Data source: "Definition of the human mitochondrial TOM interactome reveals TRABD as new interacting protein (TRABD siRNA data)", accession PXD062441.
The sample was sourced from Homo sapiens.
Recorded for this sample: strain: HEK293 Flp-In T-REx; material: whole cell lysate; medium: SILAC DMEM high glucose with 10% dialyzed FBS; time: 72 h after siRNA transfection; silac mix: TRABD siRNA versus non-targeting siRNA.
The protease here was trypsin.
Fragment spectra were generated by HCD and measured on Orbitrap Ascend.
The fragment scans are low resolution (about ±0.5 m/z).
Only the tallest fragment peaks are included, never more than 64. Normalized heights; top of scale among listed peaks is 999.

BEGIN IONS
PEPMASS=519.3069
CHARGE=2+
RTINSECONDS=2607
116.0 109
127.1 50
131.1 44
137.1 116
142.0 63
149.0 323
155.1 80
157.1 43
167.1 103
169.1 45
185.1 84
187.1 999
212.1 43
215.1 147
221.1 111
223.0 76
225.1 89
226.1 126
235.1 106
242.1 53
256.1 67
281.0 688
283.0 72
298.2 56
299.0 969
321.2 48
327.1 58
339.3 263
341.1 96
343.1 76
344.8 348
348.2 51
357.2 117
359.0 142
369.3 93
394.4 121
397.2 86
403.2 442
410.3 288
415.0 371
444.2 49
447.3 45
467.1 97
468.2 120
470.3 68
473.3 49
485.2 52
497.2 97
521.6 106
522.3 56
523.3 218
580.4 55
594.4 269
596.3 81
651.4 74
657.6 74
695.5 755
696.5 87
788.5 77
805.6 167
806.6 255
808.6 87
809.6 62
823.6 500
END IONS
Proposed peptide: DVQTALALAK[Label:13C(6)15N(2)]
Probability: 0.99
Molecular formula: C39[13C]6H80N10[15N]2O15 | Monoisotopic mass: 1036.6008 Da | Precursor error: -1.5 ppm | Backbone bonds with an ion: 8 of 9 | Observed mass: 1036.599 Da
Identified fragments:
- y1-H2O, 137.1
- y1, 155.1
- a2, 187.1
- b2, 215.1
- y2, 226.1
- y3-H2O, 321.2
- y3, 339.3
- b3, 343.1
- y7++, 348.2
- y4, 410.3
- b4, 444.2
- b5-H2O, 497.2
- y5, 523.3
- y6, 594.4
- y7, 695.5
- y7 isotope, 696.5
- y8, 823.6